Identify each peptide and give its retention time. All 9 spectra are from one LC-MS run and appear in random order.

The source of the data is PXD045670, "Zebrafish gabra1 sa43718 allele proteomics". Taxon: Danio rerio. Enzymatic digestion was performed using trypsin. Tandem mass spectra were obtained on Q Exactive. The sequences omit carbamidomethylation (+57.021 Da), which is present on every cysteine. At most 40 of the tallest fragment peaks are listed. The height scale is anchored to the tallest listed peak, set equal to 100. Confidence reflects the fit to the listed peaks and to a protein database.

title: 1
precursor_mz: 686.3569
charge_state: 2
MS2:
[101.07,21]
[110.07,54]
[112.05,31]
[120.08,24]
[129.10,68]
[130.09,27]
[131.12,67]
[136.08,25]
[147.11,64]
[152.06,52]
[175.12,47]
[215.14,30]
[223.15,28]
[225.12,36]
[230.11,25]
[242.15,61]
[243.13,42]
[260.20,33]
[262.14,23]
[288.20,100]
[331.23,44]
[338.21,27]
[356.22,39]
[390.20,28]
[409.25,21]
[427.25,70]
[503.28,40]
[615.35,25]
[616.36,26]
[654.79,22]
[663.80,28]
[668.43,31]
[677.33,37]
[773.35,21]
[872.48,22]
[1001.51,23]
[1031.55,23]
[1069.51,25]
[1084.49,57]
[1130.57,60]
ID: LQEEANALIQDK
P(correct): 0.99
Peak annotations: 147.11 (y1 +K), 262.14 (y2 +D), 390.20 (y3 +Q), 503.28 (y4 +I), 616.36 (y5 +L), 872.48 (y8 +ANA), 1001.51 (y9 +E), 1130.57 (y10 +E), 242.15 (b2 +LQ), 129.10 (y1-H2O), 130.09 (y1-NH3), 225.12 (b2-NH3), 101.07 (Q immonium)
RT (min): 127.0

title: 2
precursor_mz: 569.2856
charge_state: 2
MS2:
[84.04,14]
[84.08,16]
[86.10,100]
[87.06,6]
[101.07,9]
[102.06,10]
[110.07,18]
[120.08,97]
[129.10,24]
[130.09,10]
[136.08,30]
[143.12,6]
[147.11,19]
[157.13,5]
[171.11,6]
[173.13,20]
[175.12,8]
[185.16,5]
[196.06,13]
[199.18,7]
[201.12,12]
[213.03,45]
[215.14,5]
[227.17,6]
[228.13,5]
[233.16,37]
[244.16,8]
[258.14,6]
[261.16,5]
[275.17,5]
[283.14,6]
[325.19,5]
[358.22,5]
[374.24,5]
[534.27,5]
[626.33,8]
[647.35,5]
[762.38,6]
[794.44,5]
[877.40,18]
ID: FLDDLCVQK
P(correct): 0.99
Peak annotations: 147.11 (y1 +K), 275.17 (y2 +Q), 374.24 (y3 +V), 534.27 (y4 +C), 647.35 (y5 +L), 762.38 (y6 +D), 877.40 (y7 +D), 261.16 (b2 +FL), 129.10 (y1-H2O), 130.09 (y1-NH3), 258.14 (y2-NH3), 233.16 (a2), 228.13 (internal VQ), 84.04 (Q-NH3 immonium), 84.08 (K-NH3 immonium), 86.10 (L/I immonium), 101.07 (Q immonium), 120.08 (F immonium)
RT (min): 147.7

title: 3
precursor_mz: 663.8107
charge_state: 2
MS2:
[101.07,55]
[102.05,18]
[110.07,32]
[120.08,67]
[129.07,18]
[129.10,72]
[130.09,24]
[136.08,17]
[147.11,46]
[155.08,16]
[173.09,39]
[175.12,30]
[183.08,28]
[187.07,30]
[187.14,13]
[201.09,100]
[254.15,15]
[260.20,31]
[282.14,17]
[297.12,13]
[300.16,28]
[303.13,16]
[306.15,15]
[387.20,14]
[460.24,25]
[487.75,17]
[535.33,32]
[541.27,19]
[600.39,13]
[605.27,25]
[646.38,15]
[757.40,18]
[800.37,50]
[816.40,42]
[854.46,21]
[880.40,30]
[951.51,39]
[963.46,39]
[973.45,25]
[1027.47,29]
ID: EAVFFQSHSM(+15.99)K
P(correct): 0.99
Peak annotations: 147.11 (y1 +K), 605.27 (y5), 880.40 (y7 +FQ), 1027.47 (y8 +F), 201.09 (b2 +EA), 300.16 (b3 +V), 129.10 (y1-H2O), 130.09 (y1-NH3), 541.27 (y5-CH4SO), 816.40 (y7-CH4SO), 963.46 (y8-CH4SO), 183.08 (b2-H2O), 282.14 (b3-H2O), 102.05 (a1), 173.09 (a2), 101.07 (Q immonium), 110.07 (H immonium), 120.08 (F immonium)
RT (min): 101.9

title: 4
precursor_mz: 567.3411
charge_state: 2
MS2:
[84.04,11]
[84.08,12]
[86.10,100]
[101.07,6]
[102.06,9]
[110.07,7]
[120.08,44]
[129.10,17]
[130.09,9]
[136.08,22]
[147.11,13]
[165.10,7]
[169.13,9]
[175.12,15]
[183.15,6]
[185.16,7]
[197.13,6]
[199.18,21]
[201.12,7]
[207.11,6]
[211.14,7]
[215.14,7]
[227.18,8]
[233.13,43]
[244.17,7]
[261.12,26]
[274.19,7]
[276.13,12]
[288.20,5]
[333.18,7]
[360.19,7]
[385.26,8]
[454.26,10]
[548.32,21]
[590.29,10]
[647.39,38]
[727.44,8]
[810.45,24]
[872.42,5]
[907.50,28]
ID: ILPYVYPIR
P(correct): 0.99
Peak annotations: 175.12 (y1 +R), 288.20 (y2 +I), 385.26 (y3 +P), 548.32 (y4 +Y), 647.39 (y5 +V), 810.45 (y6 +Y), 907.50 (y7 +P), 454.26 (y7++), 227.18 (b2 +IL), 199.18 (a2), 183.15 (internal LP-CO), 211.14 (internal LP), 233.13 (internal PY-CO), 261.12 (internal PY), 360.19 (internal PYV), 86.10 (L/I immonium), 136.08 (Y immonium)
RT (min): 159.3

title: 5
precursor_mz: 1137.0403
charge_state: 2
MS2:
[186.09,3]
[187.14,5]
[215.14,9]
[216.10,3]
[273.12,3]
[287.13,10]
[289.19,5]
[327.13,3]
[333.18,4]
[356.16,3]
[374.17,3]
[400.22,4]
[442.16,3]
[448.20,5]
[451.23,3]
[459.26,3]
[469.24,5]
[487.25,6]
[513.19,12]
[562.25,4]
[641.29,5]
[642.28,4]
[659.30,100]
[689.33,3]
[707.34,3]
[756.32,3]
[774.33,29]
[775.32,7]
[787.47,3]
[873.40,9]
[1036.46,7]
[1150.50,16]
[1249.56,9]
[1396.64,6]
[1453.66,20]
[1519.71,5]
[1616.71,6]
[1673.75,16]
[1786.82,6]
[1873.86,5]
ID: ITGQSLGYGFVNYVDPNDADK
P(correct): 0.99
Peak annotations: 333.18 (y3 +ADK), 448.20 (y4 +D), 562.25 (y5 +N), 659.30 (y6 +P), 774.33 (y7 +D), 873.40 (y8 +V), 1036.46 (y9 +Y), 1150.50 (y10 +N), 1249.56 (y11 +V), 1396.64 (y12 +F), 1453.66 (y13 +G), 1616.71 (y14 +Y), 1673.75 (y15 +G), 1786.82 (y16 +L), 1873.86 (y17 +S), 215.14 (b2 +IT), 400.22 (b4 +GQ), 487.25 (b5 +S), 641.29 (y6-H2O), 642.28 (y6-NH3), 756.32 (y7-H2O), 469.24 (b5-H2O), 187.14 (a2), 459.26 (a5), 186.09 (internal GQ), 216.10 (internal QS), 273.12 (internal GQS), 287.13 (internal TGQ), 327.13 (internal DPN), 374.17 (internal TGQS), 442.16 (internal DPND), 513.19 (internal PNDAD)
RT (min): 170.0

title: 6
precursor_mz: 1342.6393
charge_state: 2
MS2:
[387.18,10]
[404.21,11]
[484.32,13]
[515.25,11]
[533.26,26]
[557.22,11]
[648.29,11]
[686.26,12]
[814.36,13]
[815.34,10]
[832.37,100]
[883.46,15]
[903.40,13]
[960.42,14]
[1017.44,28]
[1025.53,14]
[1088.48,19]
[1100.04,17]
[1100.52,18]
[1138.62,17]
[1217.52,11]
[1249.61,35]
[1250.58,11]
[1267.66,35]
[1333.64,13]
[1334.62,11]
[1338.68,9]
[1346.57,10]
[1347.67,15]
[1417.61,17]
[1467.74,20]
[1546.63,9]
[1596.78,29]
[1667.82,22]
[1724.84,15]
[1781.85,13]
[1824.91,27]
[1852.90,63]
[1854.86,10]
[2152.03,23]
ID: ADLADRLQAALEAEEAGGAPSDEQEK
P(correct): 0.99
Peak annotations: 404.21 (y3 +QEK), 533.26 (y4 +E), 648.29 (y5 +D), 832.37 (y7 +PS), 903.40 (y8 +A), 960.42 (y9 +G), 1017.44 (y10 +G), 1088.48 (y11 +A), 1217.52 (y12 +E), 1346.57 (y13 +E), 1417.61 (y14 +A), 1546.63 (y15 +E), 1100.04 (y21++), 1249.61 (y24++ +LAD), 883.46 (b8), 1025.53 (b10 +AA), 1138.62 (b11 +L), 1267.66 (b12 +E), 1338.68 (b13 +A), 1467.74 (b14 +E), 1596.78 (b15 +E), 1667.82 (b16 +A), 1724.84 (b17 +G), 1781.85 (b18 +G), 1852.90 (b19 +A), 2152.03 (b22 +PSD), 387.18 (y3-NH3), 515.25 (y4-H2O), 814.36 (y7-H2O), 815.34 (y7-NH3), 1824.91 (a19), 1333.64 (precursor-H2O++), 557.22 (internal PSDEQ), 686.26 (internal PSDEQE)
RT (min): 170.4

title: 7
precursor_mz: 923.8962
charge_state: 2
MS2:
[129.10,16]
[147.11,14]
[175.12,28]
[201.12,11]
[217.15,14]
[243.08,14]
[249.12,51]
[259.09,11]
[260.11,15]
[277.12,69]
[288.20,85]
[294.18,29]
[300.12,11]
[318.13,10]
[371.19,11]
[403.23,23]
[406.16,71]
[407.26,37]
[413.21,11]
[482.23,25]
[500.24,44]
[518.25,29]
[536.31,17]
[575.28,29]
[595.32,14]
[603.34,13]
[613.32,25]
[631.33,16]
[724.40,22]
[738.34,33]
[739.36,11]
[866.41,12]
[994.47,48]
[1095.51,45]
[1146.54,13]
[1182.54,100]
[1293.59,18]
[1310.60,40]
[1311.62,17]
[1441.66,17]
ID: FEEMQSTAGQYGDDLR
P(correct): 0.99
Peak annotations: 175.12 (y1 +R), 288.20 (y2 +L), 403.23 (y3 +D), 575.28 (y5 +GD), 738.34 (y6 +Y), 994.47 (y9 +AGQ), 1095.51 (y10 +T), 1182.54 (y11 +S), 1310.60 (y12 +Q), 277.12 (b2 +FE), 406.16 (b3 +E), 249.12 (a2), 259.09 (internal EE), 260.11 (internal MQ)
RT (min): 143.1

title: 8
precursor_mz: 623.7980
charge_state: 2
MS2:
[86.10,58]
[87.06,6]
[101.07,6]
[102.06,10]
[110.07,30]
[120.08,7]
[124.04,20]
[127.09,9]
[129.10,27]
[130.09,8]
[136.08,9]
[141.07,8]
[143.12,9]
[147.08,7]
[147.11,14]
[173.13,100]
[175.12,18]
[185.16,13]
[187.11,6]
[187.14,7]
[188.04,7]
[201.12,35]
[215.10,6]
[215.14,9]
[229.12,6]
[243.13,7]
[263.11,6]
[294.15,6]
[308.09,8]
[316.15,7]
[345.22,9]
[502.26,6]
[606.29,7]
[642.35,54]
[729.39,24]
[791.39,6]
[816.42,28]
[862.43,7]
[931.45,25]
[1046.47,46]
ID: SLDDSSPAEVAR
P(correct): 0.99
Peak annotations: 175.12 (y1 +R), 345.22 (y3 +VA), 642.35 (y6 +PAE), 729.39 (y7 +S), 816.42 (y8 +S), 931.45 (y9 +D), 1046.47 (y10 +D), 201.12 (b2 +SL), 316.15 (b3 +D), 173.13 (a2), 229.12 (internal LD), 86.10 (L/I immonium), 102.06 (E immonium)
RT (min): 109.8

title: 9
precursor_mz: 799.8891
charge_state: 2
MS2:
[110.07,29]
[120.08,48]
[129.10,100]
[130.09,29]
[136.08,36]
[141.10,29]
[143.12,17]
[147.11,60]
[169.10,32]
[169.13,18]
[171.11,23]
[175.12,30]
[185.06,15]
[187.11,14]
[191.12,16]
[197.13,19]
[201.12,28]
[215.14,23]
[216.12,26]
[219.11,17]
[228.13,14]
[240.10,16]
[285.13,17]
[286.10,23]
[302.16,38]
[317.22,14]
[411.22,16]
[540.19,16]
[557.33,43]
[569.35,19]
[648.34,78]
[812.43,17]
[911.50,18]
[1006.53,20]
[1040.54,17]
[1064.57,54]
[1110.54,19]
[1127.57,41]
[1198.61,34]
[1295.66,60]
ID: DSTPASEVQDFFKK
P(correct): 0.99
Peak annotations: 147.11 (y1 +K), 812.43 (y6), 911.50 (y7 +V), 1040.54 (y8 +E), 1127.57 (y9 +S), 1198.61 (y10 +A), 1295.66 (y11 +P), 648.34 (y11++), 129.10 (y1-H2O), 130.09 (y1-NH3), 1110.54 (y9-NH3), 185.06 (b2-H2O), 286.10 (b3-H2O), 141.10 (internal PA-CO), 169.10 (internal PA), 228.13 (internal VQ), 120.08 (F immonium)
RT (min): 159.5